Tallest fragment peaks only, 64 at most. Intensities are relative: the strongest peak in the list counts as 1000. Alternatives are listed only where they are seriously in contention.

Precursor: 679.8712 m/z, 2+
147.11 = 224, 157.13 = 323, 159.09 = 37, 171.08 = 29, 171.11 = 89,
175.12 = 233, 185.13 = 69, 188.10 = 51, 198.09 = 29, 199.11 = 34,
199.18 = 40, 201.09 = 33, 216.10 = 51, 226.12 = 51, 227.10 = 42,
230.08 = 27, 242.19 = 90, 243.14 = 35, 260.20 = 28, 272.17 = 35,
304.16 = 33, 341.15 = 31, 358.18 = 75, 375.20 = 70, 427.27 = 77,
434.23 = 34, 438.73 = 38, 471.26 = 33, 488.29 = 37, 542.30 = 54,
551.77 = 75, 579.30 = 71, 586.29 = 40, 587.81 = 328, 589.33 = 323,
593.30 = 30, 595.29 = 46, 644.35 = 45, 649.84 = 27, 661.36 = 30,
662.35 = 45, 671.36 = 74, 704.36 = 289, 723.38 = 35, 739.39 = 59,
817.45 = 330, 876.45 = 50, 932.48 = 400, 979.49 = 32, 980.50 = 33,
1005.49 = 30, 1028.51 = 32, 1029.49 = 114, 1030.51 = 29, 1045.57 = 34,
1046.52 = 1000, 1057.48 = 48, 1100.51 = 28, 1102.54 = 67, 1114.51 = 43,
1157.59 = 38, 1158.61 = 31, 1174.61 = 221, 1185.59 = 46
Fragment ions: y1 +R at 175.12, y2 +E at 304.16, y3 +A at 375.20, y4 +L at 488.29, y5 +T at 589.33, y6 +D at 704.36, y7 +L at 817.45, y8 +D at 932.48, y9 +N at 1046.52, y10 +K at 1174.61, y10²⁺ at 587.81, y11²⁺ +L at 644.35, b2 +AL at 185.13, b4 +KN at 427.27, b5 +D at 542.30, y3-NH3 at 358.18, y4-NH3 at 471.26, y9-H2O at 1028.51, y9-NH3 at 1029.49, y10-NH3 at 1157.59, y10-NH3²⁺ at 579.30, a2 at 157.13, precursor-NH3²⁺ at 671.36, internal AE at 201.09, internal ND at 230.08, internal LK at 242.19, internal KN at 243.14
Sequence: ALKNDLDTLAER (high, 99%)
Mods: none
Elemental formula: C57H99N17O21
Explained intensity: 72%
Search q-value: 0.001
Neutral mass: 1357.728 Da
Stretches of unproven order: none

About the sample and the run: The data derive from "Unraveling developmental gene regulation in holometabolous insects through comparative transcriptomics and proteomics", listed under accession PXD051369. Sample: Bombyx mori. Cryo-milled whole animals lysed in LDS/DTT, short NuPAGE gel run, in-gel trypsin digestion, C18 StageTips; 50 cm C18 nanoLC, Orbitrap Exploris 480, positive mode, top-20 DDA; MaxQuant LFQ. Experimental condition: material: whole animal; time: egg, freshly laid (white); stage: egg. Digest: trypsin. Fragmentation: HCD; instrument: Orbitrap Exploris 480.